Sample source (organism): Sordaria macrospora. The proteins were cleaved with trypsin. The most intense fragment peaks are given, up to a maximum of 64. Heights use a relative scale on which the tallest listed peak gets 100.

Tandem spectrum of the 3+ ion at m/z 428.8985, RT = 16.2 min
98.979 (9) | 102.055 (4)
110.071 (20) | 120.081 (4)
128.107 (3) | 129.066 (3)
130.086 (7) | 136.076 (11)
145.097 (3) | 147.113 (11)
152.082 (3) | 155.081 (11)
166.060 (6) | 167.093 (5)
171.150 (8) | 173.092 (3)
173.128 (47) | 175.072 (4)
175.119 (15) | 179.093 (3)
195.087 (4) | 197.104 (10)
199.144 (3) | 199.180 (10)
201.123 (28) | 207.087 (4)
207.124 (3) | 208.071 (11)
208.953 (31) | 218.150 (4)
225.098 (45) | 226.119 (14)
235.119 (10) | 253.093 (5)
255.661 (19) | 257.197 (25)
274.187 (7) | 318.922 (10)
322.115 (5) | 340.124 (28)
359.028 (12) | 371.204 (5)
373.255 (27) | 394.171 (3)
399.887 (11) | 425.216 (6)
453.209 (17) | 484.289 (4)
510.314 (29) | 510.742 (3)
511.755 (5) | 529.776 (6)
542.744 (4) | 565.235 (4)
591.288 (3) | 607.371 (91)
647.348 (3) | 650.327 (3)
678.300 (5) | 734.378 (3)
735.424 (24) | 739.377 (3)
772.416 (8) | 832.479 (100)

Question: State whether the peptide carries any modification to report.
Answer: No modification to report.

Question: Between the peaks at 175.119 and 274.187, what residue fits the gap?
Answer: Difference 99.068, in line with valine (V) (residue mass 99.068).

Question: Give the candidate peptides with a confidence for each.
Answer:
1) SHDIPGAPHVVR: secure

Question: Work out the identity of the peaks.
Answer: {"y1": 175.119, "y2": 274.187, "y3": 373.255, "y4": 510.314, "y4++": 255.661, "y5": 607.371, "y7": 735.424, "y8": 832.479, "y11+++": 399.887, "b2": 225.098, "b3": 340.124, "b4": 453.209, "b2-H2O": 207.087, "b3-H2O": 322.115, "a2": 197.104, "a4": 425.216, "internal-GA": 129.066, "internal-PG": 155.081, "internal-VV-CO": 171.150, "internal-VV": 199.144, "internal-PH-CO": 207.124, "internal-PGA": 226.119, "internal-PH": 235.119, "internal-HD": 253.093, "imm(H)": 110.071}